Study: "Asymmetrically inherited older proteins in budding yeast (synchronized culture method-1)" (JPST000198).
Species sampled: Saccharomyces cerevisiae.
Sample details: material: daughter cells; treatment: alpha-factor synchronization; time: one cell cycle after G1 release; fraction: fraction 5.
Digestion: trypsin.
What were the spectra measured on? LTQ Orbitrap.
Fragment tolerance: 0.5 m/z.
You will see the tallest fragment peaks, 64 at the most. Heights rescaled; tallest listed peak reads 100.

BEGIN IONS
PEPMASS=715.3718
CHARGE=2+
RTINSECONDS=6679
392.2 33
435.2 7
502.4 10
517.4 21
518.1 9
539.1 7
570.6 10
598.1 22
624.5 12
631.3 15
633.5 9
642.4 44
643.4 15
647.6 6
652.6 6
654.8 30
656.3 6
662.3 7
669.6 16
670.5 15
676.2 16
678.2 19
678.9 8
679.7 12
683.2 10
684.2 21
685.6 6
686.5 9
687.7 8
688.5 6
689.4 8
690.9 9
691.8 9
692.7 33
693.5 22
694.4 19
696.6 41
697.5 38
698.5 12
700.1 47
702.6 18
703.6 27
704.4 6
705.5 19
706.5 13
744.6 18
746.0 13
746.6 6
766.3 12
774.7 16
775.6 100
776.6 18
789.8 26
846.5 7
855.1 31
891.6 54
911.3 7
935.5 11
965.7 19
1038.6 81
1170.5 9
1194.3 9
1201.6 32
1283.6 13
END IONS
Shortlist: {"NNYFFLEEIIK": "almost certain, 99%"}
Mods: none; Formula: C69H100N14O19; Calculated monoisotopic mass: 1428.7289 Da; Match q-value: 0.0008; Source protein: DnaJ-like chaperone JEM1 (JEM1, P40358); Location: 324-334; Observed mass: 1428.729 Da
Fragment ions: y8+ (1038.6); y7+ (891.6); b3+ (392.2); y9+ (1201.6); y6+ (744.6); y5+ (631.3); b10+ (1283.6); y4+ (502.4); b9+ (1170.5); b7-NH3+ (911.3); b4+ (539.1)